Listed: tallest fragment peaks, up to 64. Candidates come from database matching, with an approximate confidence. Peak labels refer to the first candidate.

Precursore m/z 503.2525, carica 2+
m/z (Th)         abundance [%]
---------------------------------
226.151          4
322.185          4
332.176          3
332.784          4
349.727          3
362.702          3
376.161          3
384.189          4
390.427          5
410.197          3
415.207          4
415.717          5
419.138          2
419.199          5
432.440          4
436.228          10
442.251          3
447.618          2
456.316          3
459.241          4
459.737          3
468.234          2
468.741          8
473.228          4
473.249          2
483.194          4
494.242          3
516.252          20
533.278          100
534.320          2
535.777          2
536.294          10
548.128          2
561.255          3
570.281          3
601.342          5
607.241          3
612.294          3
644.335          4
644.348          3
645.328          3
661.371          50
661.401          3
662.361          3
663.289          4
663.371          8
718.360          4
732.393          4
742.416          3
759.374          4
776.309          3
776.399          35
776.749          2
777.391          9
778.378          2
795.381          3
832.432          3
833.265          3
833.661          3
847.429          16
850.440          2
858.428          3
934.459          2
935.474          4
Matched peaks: y2 +FR at 322.19 | y3 +N at 436.23 | y4 +P at 533.28 | y5 +K at 661.37 | y6 +D at 776.40 | y7 +A at 847.43 | y8 +S at 934.46 | b5 at 473.23 | b6 +P at 570.28 | y3-NH3 at 419.20 | y4-NH3 at 516.25 | y5-NH3 at 644.35 | y6-NH3 at 759.37 | y7-H2O++ at 415.21 | prec-H2O++ at 494.24 | KP internal at 226.15
Leading candidate: ASADKPNFR
Probability: 99%
Modifications: none; Chemical formula: C43H68N14O14; Calculated monoisotopic mass: 1004.5039 Da; Intensity explained: 61%; Bonds covered: 7 of 8; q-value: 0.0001; Neutral mass: 1004.490 Da; Order taken from the database: F8-R9

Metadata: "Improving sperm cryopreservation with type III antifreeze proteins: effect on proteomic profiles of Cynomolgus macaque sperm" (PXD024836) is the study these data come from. Sample conditions: organism: Macaca fascicularis; material: sperm. The digesting enzyme was trypsin. Instrument: timsTOF Pro.